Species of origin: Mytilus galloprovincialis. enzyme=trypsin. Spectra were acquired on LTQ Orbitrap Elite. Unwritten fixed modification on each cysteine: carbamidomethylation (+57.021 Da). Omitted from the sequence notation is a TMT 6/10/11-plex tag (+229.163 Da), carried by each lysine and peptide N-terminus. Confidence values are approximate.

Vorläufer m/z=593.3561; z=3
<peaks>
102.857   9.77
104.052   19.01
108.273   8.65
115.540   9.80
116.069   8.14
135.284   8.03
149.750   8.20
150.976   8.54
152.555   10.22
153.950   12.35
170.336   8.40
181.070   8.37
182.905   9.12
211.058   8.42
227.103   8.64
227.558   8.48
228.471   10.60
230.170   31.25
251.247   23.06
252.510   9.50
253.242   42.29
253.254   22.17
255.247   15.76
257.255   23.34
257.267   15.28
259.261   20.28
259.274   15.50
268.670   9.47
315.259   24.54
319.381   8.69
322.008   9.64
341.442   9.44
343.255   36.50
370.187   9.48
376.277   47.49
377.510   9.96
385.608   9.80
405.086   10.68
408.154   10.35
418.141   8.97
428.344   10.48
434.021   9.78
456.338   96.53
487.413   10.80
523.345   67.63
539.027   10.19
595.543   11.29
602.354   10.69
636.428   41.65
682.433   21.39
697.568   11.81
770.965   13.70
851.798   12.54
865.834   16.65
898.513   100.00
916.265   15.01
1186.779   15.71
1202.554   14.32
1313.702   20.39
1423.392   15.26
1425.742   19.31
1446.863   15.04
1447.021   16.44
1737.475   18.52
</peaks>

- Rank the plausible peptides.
  LLPETDMLLFK
Reliability: 99%
Other contenders: none close

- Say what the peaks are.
  104.052 imm M, 230.170 cleaved tag, 315.259 a1, 343.255 b1, 376.277 y1, 428.344 a2, 456.338 b2, 523.345 y2, 636.428 y3, 682.433 b4, 898.513 b6

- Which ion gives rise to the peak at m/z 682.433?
  The ion at m/z 682.433 is b4, corresponding to the first 4 residues (LLPE), charge 1+.

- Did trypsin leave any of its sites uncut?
  No, none.